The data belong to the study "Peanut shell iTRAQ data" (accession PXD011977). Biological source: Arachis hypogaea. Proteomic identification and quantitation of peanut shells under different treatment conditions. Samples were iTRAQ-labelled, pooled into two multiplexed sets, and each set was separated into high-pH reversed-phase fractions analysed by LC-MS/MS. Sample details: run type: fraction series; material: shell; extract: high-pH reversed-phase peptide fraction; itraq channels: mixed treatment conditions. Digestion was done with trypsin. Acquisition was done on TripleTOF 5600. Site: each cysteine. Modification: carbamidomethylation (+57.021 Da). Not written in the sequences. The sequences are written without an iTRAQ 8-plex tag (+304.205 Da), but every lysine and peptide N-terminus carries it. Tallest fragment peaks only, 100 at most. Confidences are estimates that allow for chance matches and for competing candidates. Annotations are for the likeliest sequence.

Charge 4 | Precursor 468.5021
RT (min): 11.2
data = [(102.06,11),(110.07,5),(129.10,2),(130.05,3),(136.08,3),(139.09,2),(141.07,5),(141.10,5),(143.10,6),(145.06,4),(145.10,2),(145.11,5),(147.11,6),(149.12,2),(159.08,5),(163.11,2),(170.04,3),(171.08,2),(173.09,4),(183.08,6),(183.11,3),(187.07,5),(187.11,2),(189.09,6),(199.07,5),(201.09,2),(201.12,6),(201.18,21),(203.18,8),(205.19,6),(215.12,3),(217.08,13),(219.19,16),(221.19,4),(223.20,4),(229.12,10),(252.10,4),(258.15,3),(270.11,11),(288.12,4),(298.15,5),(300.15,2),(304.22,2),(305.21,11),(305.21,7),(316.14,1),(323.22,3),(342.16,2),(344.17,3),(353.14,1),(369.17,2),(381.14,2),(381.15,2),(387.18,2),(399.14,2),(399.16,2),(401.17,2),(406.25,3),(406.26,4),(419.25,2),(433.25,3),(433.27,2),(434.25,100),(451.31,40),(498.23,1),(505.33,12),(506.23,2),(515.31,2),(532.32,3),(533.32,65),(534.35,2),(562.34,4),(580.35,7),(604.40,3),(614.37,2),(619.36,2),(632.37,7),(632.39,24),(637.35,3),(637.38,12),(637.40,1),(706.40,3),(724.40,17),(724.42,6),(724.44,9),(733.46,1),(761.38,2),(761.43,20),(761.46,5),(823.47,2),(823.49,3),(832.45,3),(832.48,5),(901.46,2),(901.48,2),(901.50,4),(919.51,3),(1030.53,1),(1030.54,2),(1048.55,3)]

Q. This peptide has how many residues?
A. A total of 12 residues.

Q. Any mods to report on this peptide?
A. Negative.

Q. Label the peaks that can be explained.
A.
451.31	y1
580.35	y2
637.38	y3
724.42	y4
823.49	y5
434.25	b1
533.32	b2
632.39	b3
761.43	b4
832.48	b5
919.51	b6
1048.55	b7
562.34	y2-H2O
706.40	y4-H2O
515.31	b2-H2O
614.37	b3-H2O
901.50	b6-H2O
1030.54	b7-H2O
406.26	a1
505.33	a2
604.40	a3
141.07	internal-AS-H2O
145.06	internal-SG
159.08	internal-AS
173.09	internal-EA-CO
183.08	internal-EA-H2O
187.07	internal-GE
189.09	internal-SE-CO
199.07	internal-SE-H2O
201.09	internal-EA
201.12	internal-VE-CO
217.08	internal-SE
229.12	internal-VE
270.11	internal-EAS-H2O
288.12	internal-EAS
300.15	internal-VEA
387.18	internal-VEAS
102.06	imm. E
305.21	intact tag

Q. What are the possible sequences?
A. EVVEASEVSGEK, 99%

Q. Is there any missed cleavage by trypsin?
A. None were missed.

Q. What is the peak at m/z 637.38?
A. The signal at m/z 637.38 corresponds to y3, namely the last 3 residues (GEK), charge 1+.

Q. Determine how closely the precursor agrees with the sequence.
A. The calculated m/z comes out at 468.5109, for an error of -18.8 ppm.